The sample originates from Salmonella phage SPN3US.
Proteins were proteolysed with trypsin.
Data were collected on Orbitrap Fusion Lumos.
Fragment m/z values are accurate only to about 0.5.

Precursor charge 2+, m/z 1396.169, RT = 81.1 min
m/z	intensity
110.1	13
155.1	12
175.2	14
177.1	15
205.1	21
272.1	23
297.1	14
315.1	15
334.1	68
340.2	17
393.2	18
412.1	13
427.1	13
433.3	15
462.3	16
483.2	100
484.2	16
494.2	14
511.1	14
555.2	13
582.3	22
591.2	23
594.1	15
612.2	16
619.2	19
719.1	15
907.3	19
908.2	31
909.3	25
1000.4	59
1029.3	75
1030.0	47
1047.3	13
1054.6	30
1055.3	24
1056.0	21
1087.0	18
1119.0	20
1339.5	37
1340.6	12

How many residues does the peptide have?
The peptide has 24 residues.

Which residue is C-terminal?
Arginine, symbol R.

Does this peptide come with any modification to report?
No modifications to list.

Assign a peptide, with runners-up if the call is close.
1. GFEVWDPSELYEPNKPTGYVPNPR | 99%

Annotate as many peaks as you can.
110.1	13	none
155.1	12	none
175.2	14	y1
177.1	15	a2
205.1	21	b2
272.1	23	y2
297.1	14	none
315.1	15	none
334.1	68	b3
340.2	17	none
393.2	18	none
412.1	13	none
427.1	13	none
433.3	15	b4
462.3	16	none
483.2	100	y4
484.2	16	y4 iso1
494.2	14	none
511.1	14	none
555.2	13	none
582.3	22	y5
591.2	23	none
594.1	15	none
612.2	16	none
619.2	19	b5
719.1	15	none
907.3	19	none
908.2	31	none
909.3	25	none
1000.4	59	y9
1029.3	75	none
1030.0	47	y18^2
1047.3	13	b9
1054.6	30	none
1055.3	24	none
1056.0	21	none
1087.0	18	y19^2
1119.0	20	none
1339.5	37	y12
1340.6	12	y12 iso1

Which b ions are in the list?
b2, b3, b4, b5 and b9.